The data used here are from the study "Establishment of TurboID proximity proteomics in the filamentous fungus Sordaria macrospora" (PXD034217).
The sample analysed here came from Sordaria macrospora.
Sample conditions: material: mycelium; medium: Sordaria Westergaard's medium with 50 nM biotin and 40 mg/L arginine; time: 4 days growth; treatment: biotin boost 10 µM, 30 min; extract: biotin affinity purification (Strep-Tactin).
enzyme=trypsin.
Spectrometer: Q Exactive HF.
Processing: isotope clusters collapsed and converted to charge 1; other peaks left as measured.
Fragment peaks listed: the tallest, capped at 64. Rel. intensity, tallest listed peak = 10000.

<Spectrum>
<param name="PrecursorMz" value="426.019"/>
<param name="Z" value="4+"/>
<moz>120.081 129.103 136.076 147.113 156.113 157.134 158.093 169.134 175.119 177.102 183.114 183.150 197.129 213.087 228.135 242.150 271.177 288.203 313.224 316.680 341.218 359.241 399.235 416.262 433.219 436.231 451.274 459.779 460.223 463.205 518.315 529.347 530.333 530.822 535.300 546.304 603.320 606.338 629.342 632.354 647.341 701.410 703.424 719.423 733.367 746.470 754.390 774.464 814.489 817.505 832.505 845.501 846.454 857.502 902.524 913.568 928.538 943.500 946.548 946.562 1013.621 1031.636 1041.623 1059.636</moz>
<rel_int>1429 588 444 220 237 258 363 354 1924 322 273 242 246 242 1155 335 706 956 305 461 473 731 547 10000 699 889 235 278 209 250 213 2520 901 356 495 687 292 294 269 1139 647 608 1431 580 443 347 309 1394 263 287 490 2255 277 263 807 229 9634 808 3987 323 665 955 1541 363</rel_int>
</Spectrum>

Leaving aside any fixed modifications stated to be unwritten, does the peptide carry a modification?
No, nothing to report.

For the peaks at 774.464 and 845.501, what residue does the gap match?
The two peaks differ by 71.037; this matches alanine (A), residue mass 71.037.

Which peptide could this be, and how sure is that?
1. AGVLKPHAATLLIGAIR | 0.99

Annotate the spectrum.
y1-NH3+ 158.093, y1+ 175.119, b3+ 228.135, IGA internal 242.150, y2-NH3+ 271.177, y2+ 288.203, a4+ 313.224, b4+ 341.218, y3+ 359.241, y4-NH3+ 399.235, y4+ 416.262, y5+ 529.347, b7+ 703.424, a8+ 746.470, b8+ 774.464, a9+ 817.505, b9+ 845.501, b10-H2O+ 928.538, b10+ 946.548, a11+ 1031.636, b11-H2O+ 1041.623, b11+ 1059.636

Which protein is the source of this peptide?
Pyruvate carboxylase (SMACR_05967, A0A8S8ZUM7), residues 716 to 732.

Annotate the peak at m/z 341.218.
What appears at m/z 341.218 is b4+, namely the first 4 residues (AGVL), charge 1+.